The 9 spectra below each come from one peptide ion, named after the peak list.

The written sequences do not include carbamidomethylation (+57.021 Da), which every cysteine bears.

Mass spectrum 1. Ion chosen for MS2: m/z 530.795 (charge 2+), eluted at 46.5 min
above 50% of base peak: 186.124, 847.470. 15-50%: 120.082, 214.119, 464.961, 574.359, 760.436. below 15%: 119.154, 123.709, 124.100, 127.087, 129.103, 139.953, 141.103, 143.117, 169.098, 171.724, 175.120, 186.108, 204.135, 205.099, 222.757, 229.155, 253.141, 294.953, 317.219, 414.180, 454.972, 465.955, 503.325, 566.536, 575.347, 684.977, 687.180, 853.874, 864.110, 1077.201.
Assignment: NVSWASVLGK
Est. probability: 99%
Competing matches: none in contention
Mods: none
Monoisotopic mass: 1059.5713 Da
Bond coverage: 6 of 9
Residues whose order the peaks leave open: N1-V2, S6-V7, G9-K10
Identified fragments: 186.124 = a2, 847.470 = y8, 214.119 = b2, 574.359 = y6, 760.436 = y7, 317.219 = y3, 204.135 = y2, 129.103 = y1-H2O, 503.325 = y5

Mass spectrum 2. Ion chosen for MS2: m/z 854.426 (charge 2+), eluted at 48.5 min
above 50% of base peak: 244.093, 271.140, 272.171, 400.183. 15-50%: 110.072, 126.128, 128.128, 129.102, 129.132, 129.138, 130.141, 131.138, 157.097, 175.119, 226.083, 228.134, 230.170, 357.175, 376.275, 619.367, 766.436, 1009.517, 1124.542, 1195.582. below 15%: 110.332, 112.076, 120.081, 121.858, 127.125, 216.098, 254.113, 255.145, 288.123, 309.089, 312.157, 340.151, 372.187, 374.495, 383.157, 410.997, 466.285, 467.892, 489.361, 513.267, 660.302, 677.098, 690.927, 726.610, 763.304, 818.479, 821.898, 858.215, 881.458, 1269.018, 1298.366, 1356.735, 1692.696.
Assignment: [+43.0058]-LNELADQDFPLHPR
Est. probability: 99%
Competing matches: none in contention
Mods: carbamylation on the N-terminus
Monoisotopic mass: 1706.8376 Da
Bond coverage: 11 of 13
Residues whose order the peaks leave open: P10-H12
Identified fragments: 272.171 = y2, 244.093 = int NE, 400.183 = b3, 271.140 = b2, 619.367 = y5, 766.436 = y6, 157.097 = b1, 110.072 = Imm-H, 129.102 = a1, 175.119 = y1, 357.175 = int NEL, 1124.542 = y9, 1009.517 = y8, 226.083 = int NE-H2O, 1195.582 = y10, 881.458 = y7, 255.145 = y2-NH3, 383.157 = b3-NH3, 372.187 = a3, 120.081 = Imm-F, 513.267 = b4, 216.098 = int NE-CO, 254.113 = b2-NH3

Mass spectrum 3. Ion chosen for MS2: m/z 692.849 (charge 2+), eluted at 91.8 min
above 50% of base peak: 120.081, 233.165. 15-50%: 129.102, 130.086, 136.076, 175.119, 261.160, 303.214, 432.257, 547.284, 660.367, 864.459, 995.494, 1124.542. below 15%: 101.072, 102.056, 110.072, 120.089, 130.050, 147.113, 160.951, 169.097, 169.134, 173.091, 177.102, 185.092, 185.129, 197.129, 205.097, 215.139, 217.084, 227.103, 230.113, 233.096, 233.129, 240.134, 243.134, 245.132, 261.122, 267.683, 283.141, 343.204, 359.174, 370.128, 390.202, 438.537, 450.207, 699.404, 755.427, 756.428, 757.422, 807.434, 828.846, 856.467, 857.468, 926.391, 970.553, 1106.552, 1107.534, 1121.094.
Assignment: FIEMGFIDEKR
Est. probability: 99%
Competing matches: none in contention
Mods: none
Monoisotopic mass: 1383.6857 Da
Bond coverage: 9 of 10
Residues whose order the peaks leave open: F1-I2
Identified fragments: 120.081 = Imm-F, 233.165 = a2, 175.119 = y1, 864.459 = y7, 1124.542 = y9, 995.494 = y8, 432.257 = y3, 261.160 = b2, 660.367 = y5, 547.284 = y4, 303.214 = y2, 390.202 = b3, 243.134 = int IE, 807.434 = y6, 102.056 = Imm-E, 177.102 = int GF-CO, 215.139 = int IE-CO, 205.097 = int GF

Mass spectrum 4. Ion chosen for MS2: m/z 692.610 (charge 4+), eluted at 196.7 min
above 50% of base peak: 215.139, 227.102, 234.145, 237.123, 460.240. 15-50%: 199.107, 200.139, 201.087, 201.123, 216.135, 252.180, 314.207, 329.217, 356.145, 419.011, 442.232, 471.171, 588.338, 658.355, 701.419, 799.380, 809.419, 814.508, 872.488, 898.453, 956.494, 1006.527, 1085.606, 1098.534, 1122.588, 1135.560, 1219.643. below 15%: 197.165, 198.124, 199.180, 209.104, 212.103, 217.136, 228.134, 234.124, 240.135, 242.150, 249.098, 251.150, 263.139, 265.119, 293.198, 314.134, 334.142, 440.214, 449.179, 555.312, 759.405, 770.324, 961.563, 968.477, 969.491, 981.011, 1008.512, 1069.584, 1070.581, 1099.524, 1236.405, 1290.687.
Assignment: KSLPEEDVAEIQHAEEFLIKPESK with an M+1 precursor
Est. probability: 90%
Competing matches: none in contention
Mods: none
Monoisotopic mass: 2765.4123 Da
Bond coverage: 15 of 23
Residues whose order the peaks leave open: K1-S2, P4-E5, E6-D7, I11-H13, P21-E22, S23-K24
Identified fragments: 460.240 = y4, 234.145 = y2, 227.102 = int PE, 588.338 = y5, 799.380 = b7, 199.107 = b2-NH3, 329.217 = b3, 471.171 = int PEED, 898.453 = b8, 216.135 = b2, 442.232 = y4-H2O, 356.145 = int PEE, 1098.534 = b10, 701.419 = y6, 201.087 = int AE, 1219.643 = y10, 814.508 = y7, 201.123 = int SL, 1290.687 = y11, 217.136 = b2+i, 198.124 = b2-H2O, 242.150 = int IQ, 969.491 = b9, 314.134 = int PES, 961.563 = y8, 555.312 = b5, 209.104 = int HA

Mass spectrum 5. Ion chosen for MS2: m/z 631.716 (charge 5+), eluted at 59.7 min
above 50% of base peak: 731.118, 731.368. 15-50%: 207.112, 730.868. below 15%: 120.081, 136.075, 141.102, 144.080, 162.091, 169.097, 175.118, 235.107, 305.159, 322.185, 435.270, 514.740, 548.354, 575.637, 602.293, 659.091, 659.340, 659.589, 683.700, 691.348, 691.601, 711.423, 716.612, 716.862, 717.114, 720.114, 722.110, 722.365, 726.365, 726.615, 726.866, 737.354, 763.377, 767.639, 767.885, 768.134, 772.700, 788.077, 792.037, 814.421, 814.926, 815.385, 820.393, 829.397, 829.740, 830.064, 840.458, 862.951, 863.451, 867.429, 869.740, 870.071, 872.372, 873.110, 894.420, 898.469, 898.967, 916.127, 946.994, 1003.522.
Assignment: SFGTEDRPTDRPAPPREEIYEYIIFR
Est. probability: 99%
Competing matches: none in contention
Mods: none
Monoisotopic mass: 3153.5520 Da
Bond coverage: 14 of 25
Residues whose order the peaks leave open: S1-F2, G3-R7, P8-D10, P15-I19
Identified fragments: 207.112 = a2, 863.451 = y13(2+)+i, 862.951 = y13(2+), 120.081 = Imm-F, 435.270 = y3, 946.994 = y15(2+), 136.075 = Imm-Y, 683.700 = y16(3+), 815.385 = b21(3+), 711.423 = y5, 235.107 = b2, 548.354 = y4, 870.071 = b22(3+)+i, 175.118 = y1, 898.967 = y14(2+)+i, 840.458 = y6, 1003.522 = y7, 322.185 = y2, 898.469 = y14(2+), 575.637 = y13(3+), 788.077 = y19(3+), 869.740 = b22(3+), 814.926 = y12(2+)+i, 814.421 = y12(2+), 305.159 = y2-NH3

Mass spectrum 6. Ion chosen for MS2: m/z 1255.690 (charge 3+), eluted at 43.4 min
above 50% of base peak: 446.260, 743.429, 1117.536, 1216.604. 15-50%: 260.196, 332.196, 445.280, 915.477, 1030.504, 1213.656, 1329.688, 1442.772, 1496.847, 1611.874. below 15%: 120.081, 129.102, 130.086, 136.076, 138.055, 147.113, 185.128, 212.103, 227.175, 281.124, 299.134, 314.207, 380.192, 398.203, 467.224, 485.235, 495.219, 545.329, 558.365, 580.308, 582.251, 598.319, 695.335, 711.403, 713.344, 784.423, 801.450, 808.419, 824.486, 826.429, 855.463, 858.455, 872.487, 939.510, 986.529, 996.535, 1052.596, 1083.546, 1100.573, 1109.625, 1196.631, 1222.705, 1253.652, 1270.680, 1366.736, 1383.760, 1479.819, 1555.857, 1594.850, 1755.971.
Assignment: AIFILNEANNLGLLDPNSVSLIILVSDGDPTVGELK with an M+1 precursor
Est. probability: 85%
Competing matches: none in contention
Mods: none
Monoisotopic mass: 3763.0295 Da
Bond coverage: 27 of 35
Residues whose order the peaks leave open: A1-I2, N6-E7, P16-V19, S20-L21, P30-T31, G33-E34
Identified fragments: 743.429 = y7, 1117.536 = y11, 1216.604 = y12, 446.260 = y4, 915.477 = y9, 1030.504 = y10, 1329.688 = y13, 1213.656 = b11, 1442.772 = y14, 445.280 = b4, 260.196 = y2, 332.196 = b3, 1611.874 = b15, 1496.847 = b14, 801.450 = b7, 858.455 = y8, 1383.760 = b13, 281.124 = int PNS-H2O, 1100.573 = b10, 147.113 = y1, 558.365 = b5, 1555.857 = y15, 129.102 = y1-H2O, 1196.631 = b11-NH3, 545.329 = y5, 120.081 = Imm-F, 1270.680 = b12, 212.103 = int PN, 872.487 = b8, 1366.736 = b13-NH3, 227.175 = int IL, 1479.819 = b14-NH3, 485.235 = int PNSVS, 1594.850 = b15-NH3, 1755.971 = y17, 299.134 = int PNS, 1083.546 = b10-NH3, 130.086 = y1-NH3, 1253.652 = b12-NH3, 855.463 = b8-NH3, 784.423 = b7-NH3, 398.203 = int PNSV, 314.207 = int SLI, 185.128 = b2, 598.319 = int PNSVSL, 986.529 = b9

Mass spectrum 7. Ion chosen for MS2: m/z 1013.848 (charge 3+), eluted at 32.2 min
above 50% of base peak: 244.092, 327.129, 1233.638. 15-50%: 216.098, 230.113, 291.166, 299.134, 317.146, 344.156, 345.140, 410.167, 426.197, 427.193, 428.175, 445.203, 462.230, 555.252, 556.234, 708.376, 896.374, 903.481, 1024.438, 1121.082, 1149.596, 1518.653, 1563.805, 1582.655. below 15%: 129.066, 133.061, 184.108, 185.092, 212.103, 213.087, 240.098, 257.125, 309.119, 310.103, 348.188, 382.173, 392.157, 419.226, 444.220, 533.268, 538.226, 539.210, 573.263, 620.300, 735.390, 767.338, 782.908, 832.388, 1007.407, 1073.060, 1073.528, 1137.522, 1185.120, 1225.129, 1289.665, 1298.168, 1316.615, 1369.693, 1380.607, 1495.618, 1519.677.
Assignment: QTSQQPAGPPAQQRPPPQGGPPQPGPGPQR with an M+1 precursor
Est. probability: 90%
Competing matches: none in contention
Mods: none
Monoisotopic mass: 3037.5231 Da
Bond coverage: 10 of 29
Residues whose order the peaks leave open: Q1-T2, P9-R14, P17-Q23, P24-R30
Identified fragments: 1233.638 = y25(2+), 445.203 = b4, 230.113 = b2, 1121.082 = y22(2+), 427.193 = b4-H2O, 555.252 = b5-H2O, 299.134 = b3-H2O, 1149.596 = y23(2+), 1563.805 = y16, 556.234 = b5-NH3, 428.175 = b4-NH3, 317.146 = b3, 708.376 = y7, 344.156 = int SQQ, 212.103 = b2-H2O, 573.263 = b5, 213.087 = b2-NH3, 1185.120 = y24(2+), 1369.693 = y14, 1225.129 = y25-NH3(2+)

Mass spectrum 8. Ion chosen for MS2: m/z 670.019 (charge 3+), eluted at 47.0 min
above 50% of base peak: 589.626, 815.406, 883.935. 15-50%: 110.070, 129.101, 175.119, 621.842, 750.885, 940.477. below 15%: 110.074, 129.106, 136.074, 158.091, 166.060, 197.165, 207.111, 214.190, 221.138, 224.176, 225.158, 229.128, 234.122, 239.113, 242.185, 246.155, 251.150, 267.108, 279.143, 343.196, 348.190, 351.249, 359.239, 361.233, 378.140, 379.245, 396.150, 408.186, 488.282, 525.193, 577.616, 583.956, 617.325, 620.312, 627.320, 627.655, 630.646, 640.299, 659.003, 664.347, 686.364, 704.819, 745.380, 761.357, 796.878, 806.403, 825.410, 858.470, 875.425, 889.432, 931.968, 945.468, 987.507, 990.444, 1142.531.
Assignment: KIHEEEVRELQEQ[+0.9840]LAR
Est. probability: 99%
Competing matches: none in contention
Mods: deamidation on Q13
Monoisotopic mass: 2007.0385 Da
Bond coverage: 14 of 15
Residues whose order the peaks leave open: V7-R8
Identified fragments: 883.935 = y14(2+), 589.626 = y14(3+), 815.406 = y13(2+), 750.885 = y12(2+), 940.477 = y15(2+), 621.842 = y10(2+), 175.119 = y1, 110.070 = Imm-H, 267.108 = int HE, 686.364 = y11(2+), 806.403 = y13-H2O(2+), 379.245 = b3, 488.282 = y4, 664.347 = precursor-NH3(3+), 359.239 = y3, 875.425 = y14-NH3(2+), 745.380 = y6, 251.150 = int IH, 224.176 = b2-H2O, 361.233 = b3-H2O, 239.113 = int HE-CO, 627.655 = y15(3+)+i, 858.470 = y7, 617.325 = y5, 229.128 = y2-NH3, 525.193 = int HEEE, 987.507 = y8, 242.185 = b2, 825.410 = b13(2+), 627.320 = y15(3+), 214.190 = a2, 351.249 = a3, 158.091 = y1-NH3, 225.158 = b2-NH3, 378.140 = int HEE-H2O, 931.968 = y15-NH3(2+), 396.150 = int HEE, 246.155 = y2

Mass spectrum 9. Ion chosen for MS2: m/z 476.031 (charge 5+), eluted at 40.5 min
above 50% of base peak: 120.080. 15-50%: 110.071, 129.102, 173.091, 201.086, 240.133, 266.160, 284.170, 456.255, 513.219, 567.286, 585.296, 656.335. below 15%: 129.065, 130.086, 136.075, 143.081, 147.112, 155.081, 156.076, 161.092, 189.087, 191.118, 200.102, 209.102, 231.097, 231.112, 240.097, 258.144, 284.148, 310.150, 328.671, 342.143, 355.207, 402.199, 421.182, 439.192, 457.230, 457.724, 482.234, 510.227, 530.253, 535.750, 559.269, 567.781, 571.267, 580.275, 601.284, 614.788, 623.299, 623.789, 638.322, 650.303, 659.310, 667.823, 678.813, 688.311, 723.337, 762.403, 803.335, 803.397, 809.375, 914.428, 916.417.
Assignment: AEEKTEDLKN[+0.9840]SAQQFAETAHK
Est. probability: 95%
Competing matches: none in contention
Mods: deamidation on N10
Monoisotopic mass: 2375.1241 Da
Bond coverage: 16 of 20
Residues whose order the peaks leave open: A1-E2, E3-T5, K9-N10
Identified fragments: 120.080 = Imm-F, 656.335 = y6, 173.091 = a2, 129.102 = y1-H2O, 456.255 = y4, 284.170 = y2, 585.296 = y5, 201.086 = b2, 567.286 = y5-H2O, 240.133 = int EK-H2O, 110.071 = Imm-H, 266.160 = y2-H2O, 723.337 = b13(2+), 803.397 = y7, 402.199 = int KN[+0.9840]SA, 355.207 = y3, 659.310 = b12(2+), 147.112 = y1, 623.789 = b11(2+), 310.150 = int TAH, 559.269 = b5, 457.724 = y8-NH3(2+), 638.322 = y6-H2O, 209.102 = int AH, 457.230 = y8-H2O(2+), 614.788 = b11-H2O(2+), 803.335 = b7, 439.192 = int ETAH, 650.303 = b12-H2O(2+), 580.275 = b10(2+), 328.671 = y6(2+), 916.417 = b8, 688.311 = b6, 284.148 = y5-H2O(2+), 914.428 = y8-NH3, 130.086 = y1-NH3, 571.267 = b10-H2O(2+), 231.097 = int TE, 258.144 = int EK, 200.102 = int AQ

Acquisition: Species of origin: Homo sapiens. Enzyme used for proteolysis: trypsin. Fragmentation method: HCD.